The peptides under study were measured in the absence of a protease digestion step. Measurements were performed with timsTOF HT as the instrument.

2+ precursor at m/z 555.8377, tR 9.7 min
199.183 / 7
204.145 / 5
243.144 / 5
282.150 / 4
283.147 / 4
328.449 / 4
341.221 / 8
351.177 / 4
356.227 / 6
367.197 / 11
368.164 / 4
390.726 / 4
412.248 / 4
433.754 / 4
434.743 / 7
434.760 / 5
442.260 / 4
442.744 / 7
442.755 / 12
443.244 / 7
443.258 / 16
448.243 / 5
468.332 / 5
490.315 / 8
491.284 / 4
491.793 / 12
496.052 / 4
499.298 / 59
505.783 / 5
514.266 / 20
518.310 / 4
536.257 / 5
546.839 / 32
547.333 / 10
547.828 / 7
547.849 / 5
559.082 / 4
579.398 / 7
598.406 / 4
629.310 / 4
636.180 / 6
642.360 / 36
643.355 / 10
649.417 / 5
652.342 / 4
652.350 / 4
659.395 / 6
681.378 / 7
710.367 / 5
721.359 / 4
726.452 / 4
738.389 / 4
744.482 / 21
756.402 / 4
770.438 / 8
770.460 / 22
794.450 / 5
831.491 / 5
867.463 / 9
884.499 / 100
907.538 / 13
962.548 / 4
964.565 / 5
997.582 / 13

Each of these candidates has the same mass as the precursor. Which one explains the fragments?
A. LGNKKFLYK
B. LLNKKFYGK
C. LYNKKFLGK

Pick B, LLNKKFYGK. For the b and y ions, the match counts are 3 for A, 12 for B and 5 for C.

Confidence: very strong
Labelled peaks:
| m/z | ion |
|---|---|
| 367.197 | y3 |
| 514.266 | y4 |
| 642.360 | y5 |
| 770.460 | y6 |
| 884.499 | y7 |
| 442.755 | y7++ |
| 997.582 | y8 |
| 499.298 | y8++ |
| 341.221 | b3 |
| 744.482 | b6 |
| 907.538 | b7 |
| 964.565 | b8 |
| 867.463 | y7-NH3 |
| 579.398 | b5-H2O |
| 199.183 | a2 |
| 546.839 | parent-H2O++ |
| 547.333 | parent-NH3++ |
| 243.144 | int(NK) |
| 356.227 | int(LNK) |
| 368.164 | int(FYG) |
| 518.310 | int(NKKF) |